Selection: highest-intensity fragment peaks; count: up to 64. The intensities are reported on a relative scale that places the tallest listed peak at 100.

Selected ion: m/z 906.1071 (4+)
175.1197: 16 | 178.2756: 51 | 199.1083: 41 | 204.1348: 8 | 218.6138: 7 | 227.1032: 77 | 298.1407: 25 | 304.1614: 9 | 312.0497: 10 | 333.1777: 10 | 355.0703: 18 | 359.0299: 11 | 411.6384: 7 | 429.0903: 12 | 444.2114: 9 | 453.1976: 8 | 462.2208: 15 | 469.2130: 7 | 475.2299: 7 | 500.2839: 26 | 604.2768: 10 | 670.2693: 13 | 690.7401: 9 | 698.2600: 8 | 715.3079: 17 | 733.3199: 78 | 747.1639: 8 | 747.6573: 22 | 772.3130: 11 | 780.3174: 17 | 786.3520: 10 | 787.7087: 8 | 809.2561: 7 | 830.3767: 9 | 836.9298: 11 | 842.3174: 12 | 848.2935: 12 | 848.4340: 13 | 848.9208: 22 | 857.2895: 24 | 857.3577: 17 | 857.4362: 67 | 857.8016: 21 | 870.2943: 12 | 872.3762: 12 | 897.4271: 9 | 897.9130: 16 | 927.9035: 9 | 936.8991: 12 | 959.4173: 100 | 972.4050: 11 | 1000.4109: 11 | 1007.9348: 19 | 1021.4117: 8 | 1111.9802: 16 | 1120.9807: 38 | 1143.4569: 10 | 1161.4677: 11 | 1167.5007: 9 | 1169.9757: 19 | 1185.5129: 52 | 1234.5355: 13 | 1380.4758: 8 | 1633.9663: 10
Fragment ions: none made
First choice: no reliable match
Measured neutral mass: 3620.399 Da

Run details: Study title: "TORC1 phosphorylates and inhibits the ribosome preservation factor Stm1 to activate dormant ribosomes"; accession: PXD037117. The study covers Saccharomyces cerevisiae and Homo sapiens. The sample: extract: phosphopeptides (Fe(III)-IMAC enrichment). The spectra were recorded on Orbitrap Fusion Lumos.